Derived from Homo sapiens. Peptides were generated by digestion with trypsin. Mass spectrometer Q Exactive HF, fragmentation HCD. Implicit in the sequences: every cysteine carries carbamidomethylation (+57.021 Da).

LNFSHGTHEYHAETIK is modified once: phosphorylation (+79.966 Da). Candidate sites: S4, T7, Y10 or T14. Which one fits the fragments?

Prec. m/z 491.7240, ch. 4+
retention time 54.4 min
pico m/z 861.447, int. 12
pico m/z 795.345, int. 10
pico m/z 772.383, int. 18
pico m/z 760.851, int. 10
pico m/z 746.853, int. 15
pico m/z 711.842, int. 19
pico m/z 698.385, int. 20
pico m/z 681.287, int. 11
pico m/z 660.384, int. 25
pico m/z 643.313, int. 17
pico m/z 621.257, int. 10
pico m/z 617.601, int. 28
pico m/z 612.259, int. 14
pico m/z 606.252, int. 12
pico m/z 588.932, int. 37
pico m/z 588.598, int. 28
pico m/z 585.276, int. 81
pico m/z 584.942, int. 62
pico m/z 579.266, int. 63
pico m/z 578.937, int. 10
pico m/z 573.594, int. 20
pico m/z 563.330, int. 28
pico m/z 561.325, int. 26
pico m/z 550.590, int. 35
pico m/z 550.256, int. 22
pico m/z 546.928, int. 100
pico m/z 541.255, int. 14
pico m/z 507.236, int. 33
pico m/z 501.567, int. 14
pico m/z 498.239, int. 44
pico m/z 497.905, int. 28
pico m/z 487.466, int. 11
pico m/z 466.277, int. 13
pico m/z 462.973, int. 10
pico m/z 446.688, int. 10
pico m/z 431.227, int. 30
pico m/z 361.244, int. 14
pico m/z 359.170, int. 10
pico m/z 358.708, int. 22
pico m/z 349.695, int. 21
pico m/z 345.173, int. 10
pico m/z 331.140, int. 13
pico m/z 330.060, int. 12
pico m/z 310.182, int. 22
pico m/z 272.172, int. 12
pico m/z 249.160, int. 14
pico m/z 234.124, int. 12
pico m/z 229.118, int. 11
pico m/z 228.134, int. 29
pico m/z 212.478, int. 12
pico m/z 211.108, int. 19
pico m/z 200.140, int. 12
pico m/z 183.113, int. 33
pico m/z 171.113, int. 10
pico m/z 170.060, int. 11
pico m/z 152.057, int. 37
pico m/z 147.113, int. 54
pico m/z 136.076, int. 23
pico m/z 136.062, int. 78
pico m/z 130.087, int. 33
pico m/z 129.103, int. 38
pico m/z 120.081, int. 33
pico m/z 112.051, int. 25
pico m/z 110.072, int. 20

Take y11++ at 643.313 and y12++ at 711.842: this evidence fits S4 and not T7. Agreement with y7++ at 431.227, y11++ at 643.313 and y12++ at 711.842 is found for S4 but not for Y10. y6++ at 349.695, y7++ at 431.227 and y5+ at 561.325: consistent with S4, not with T14. So it is S4: LNFS(+79.97)HGTHEYHAETIK.

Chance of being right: 95%
Peak annotations: y1+ at 147.113, y1-H2O+ at 129.103, y1-NH3+ at 130.087, immonium F at 120.081, y7++ at 431.227, b2+ at 228.134, y15+++ at 617.601, y5+ at 561.325, immonium Y at 136.076, y6++ at 349.695, immonium H at 110.072, y6+ at 698.385, b2-NH3+ at 211.108, y12++ at 711.842, y11++ at 643.313, y3+ at 361.244, a2+ at 200.140, y7+ at 861.447, prec-NH3++++ at 487.466, y13++ at 795.345